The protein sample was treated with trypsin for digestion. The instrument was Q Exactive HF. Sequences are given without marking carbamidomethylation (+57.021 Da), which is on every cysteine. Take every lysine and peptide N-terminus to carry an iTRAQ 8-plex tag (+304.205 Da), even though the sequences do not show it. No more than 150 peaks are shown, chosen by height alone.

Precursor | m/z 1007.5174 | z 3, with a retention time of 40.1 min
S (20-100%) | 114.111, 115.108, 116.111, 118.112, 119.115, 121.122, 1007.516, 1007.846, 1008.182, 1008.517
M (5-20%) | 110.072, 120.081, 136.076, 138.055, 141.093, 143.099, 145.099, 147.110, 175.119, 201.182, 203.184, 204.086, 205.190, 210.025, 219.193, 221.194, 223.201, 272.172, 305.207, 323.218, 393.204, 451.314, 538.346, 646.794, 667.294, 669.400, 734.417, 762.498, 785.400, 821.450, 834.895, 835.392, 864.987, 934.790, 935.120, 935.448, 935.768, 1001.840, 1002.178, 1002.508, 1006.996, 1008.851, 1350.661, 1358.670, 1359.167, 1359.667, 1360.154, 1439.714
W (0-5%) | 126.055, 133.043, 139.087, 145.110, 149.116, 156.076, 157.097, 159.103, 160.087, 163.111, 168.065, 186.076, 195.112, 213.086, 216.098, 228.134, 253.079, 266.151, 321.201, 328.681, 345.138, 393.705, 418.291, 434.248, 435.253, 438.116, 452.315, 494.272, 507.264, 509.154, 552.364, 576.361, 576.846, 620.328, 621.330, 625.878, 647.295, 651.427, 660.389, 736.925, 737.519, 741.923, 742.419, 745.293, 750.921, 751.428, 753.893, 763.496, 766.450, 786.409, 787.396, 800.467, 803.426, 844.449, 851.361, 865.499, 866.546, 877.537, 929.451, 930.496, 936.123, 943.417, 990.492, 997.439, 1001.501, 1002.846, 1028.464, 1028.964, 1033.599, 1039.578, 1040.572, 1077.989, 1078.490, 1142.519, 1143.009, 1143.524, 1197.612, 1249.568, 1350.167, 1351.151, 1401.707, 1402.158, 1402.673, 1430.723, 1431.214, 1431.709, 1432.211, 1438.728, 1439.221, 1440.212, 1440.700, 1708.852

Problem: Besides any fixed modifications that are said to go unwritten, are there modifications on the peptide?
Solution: No modifications to list.

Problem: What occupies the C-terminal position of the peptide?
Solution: R = arginine.

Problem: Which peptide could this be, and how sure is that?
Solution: KEVGEVSYVEMFNDENNRPR (prob. 99%)

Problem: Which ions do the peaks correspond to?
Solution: y1 175.119, y2 272.172, y5^2 328.681, y6 785.400, y6^2 393.204, y10^2 646.794, y17^2 1028.464, y18^2 1077.989, y19^2 1142.519, b1 737.519, b2 866.546, b6^2 625.878, b7^2 669.400, b8^2 750.921, b9^2 800.467, b10^2 864.987, b11^2 930.496, y8-NH3 997.439, b7-H2O^2 660.389, b8-H2O^2 741.923, prec-H2O^3 1001.501, prec-NH3^3 1001.840, prec^3 1007.516, imm Y 136.076, reporter ion 114.111, reporter ion 115.108, reporter ion 116.111, reporter ion 118.112, reporter ion 119.115, reporter ion 121.122, y6^2 13C 393.705, y10^2 13C 647.295, b8-H2O^2 13C 742.419, b8^2 13C 751.428, y6 13C 786.409, prec-NH3^3 13C 1002.178, prec-NH3^3 13C2 1002.508, prec-NH3^3 13C3 1002.846, prec^3 13C 1007.846, prec^3 13C2 1008.182, prec^3 13C3 1008.517, y17^2 13C 1028.964, y18^2 13C 1078.490